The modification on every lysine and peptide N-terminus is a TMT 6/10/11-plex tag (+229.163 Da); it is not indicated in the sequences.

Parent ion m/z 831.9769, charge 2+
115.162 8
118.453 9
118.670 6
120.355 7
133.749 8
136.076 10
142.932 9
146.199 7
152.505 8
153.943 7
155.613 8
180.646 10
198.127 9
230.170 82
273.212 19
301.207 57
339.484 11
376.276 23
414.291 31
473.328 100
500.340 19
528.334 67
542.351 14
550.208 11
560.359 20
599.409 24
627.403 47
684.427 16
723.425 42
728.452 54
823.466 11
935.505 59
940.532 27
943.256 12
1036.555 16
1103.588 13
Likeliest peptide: ALNVTPDYSPK, confident
Modifications: only the fixed ones; Calculated mass: 1661.9394 Da; Error: -0.1 ppm; Cleavages seen: 9 of 10; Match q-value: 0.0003; Order taken from the database: P6-D7
Fragment annotation: 136.08 (Y immonium) | 230.17 (intact tag) | 273.21 (a1) | 301.21 (b1) | 376.28 (y1) | 414.29 (b2) | 473.33 (y2) | 500.34 (a3) | 528.33 (b3) | 542.35 (y3-H2O) | 560.36 (y3) | 599.41 (a4) | 627.40 (b4) | 723.43 (y4) | 728.45 (b5) | 823.47 (parent-NH3 2+) | 935.51 (y6) | 940.53 (b7) | 1036.56 (y7) | 1103.59 (b8)

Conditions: The sample was obtained from Canis lupus familiaris. Sample details: strain: MDCK-II. Enzyme: trypsin. Recorded on Orbitrap Fusion Lumos.